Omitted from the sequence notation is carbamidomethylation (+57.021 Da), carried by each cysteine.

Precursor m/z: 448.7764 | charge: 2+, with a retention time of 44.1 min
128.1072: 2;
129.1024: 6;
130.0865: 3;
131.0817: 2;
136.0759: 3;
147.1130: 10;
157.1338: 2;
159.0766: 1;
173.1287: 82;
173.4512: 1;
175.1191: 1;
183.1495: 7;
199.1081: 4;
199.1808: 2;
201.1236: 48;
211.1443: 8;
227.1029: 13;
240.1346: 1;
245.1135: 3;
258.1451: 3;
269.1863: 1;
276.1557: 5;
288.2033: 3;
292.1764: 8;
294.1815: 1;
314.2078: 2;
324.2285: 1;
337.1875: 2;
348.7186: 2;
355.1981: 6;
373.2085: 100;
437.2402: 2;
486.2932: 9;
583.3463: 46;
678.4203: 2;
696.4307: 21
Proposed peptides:
- SIIPLPEK, almost certain
Modified residues: none | Molecular formula: C42H73N9O12 | Theoretical neutral mass: 895.5379 Da | Precursor error: +0.4 ppm | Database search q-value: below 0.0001 | Protein match: Lysine--tRNA ligase (lysS, A0AA86DXG0) | Protein's organism: Sulfurospirillum multivorans | Measured neutral mass: 895.538 Da | Stretches of unproven order: S1-I2
Explained peaks:
129.1024 y1-H2O
130.0865 y1-NH3
147.1130 y1
173.1287 a2
183.1495 int IP-CO
199.1081 int PE-CO
201.1236 b2
211.1443 int IP
227.1029 int PE
258.1451 y2-H2O
276.1557 y2
292.1764 y5^2
314.2078 b3
324.2285 int IIP
348.7186 y6^2
355.1981 y3-H2O
373.2085 y3
437.2402 int PLPE
486.2932 y4
583.3463 y5
678.4203 y6-H2O
696.4307 y6

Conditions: Species in the dataset: Sulfurospirillum multivorans and Sulfurospirillum cavolei NBRC 109482. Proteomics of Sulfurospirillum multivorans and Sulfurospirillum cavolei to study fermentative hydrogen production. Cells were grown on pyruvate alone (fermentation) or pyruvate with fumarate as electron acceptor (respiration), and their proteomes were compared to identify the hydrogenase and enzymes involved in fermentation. Cells lysed by bead mill; crude extract run briefly into SDS gel, band excised, reduced, alkylated, trypsin digested, ZipTip desalted; nano-LC C18 90 min gradient, Orbitrap Fusion DDA with HCD. Sample conditions: material: cells; extract: crude extract, short SDS gel cleanup. Digestion: trypsin. Instrument = Orbitrap Fusion; fragmentation = HCD.